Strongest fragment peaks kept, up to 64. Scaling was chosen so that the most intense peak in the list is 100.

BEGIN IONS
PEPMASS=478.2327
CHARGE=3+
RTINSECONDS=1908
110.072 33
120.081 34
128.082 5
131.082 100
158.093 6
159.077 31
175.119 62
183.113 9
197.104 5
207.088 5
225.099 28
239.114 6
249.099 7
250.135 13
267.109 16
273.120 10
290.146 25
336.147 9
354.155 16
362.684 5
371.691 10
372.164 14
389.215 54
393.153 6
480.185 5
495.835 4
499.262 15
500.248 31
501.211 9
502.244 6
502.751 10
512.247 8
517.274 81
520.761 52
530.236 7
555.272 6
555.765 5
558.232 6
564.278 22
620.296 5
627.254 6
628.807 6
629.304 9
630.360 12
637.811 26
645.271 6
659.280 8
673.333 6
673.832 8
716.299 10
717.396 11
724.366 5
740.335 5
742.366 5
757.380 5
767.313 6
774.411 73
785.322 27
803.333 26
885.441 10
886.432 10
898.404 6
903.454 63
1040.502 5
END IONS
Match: SAFSHQ(deam)GSIQVDR
Reliability: very strong, 99%
Modified residues: deamidation on Q6 | Calculated mass: 1431.6743 Da | Precursor mass error: +1.4 ppm | Explained intensity: 87% | Cleavages seen: 12 of 12 | Protein: Cytochrome P450 4A22 (CYP4A22, Q5TCH4) | Position in protein: 200-212 | Neutral mass: 1431.676 Da | Order not shown by the fragments: none
Peak identities: 175.119: y1; 290.146: y2; 389.215: y3; 517.274: y4; 630.360: y5; 717.396: y6; 774.411: y7; 903.454: y8; 520.761: y9²⁺; 564.278: y10²⁺; 637.811: y11²⁺; 673.333: y12²⁺; 159.077: b2; 530.236: b5; 659.280: b6; 716.299: b7; 803.333: b8; 158.093: y1-NH3; 273.120: y2-NH3; 499.262: y4-H2O; 500.248: y4-NH3; 250.135: y4-H2O²⁺; 757.380: y7-NH3; 885.441: y8-H2O; 886.432: y8-NH3; 512.247: y9-NH3²⁺; 555.272: y10-H2O²⁺; 555.765: y10-NH3²⁺; 628.807: y11-H2O²⁺; 629.304: y11-NH3²⁺; 785.322: b8-H2O; 898.404: b9-H2O; 131.082: a2; 502.244: a5; 197.104: int(SH-CO); 207.088: int(SH-H2O); 225.099: int(SH); 239.114: int(HQ(deam)-CO); 267.109: int(HQ(deam)); 501.211: int(FSHQ(deam)); 110.072: immonium H; 120.081: immonium F; 673.832: y12²⁺ iso1

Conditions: The origin of the sample is Homo sapiens. The protease used was trypsin. Note that fragmentation was by HCD.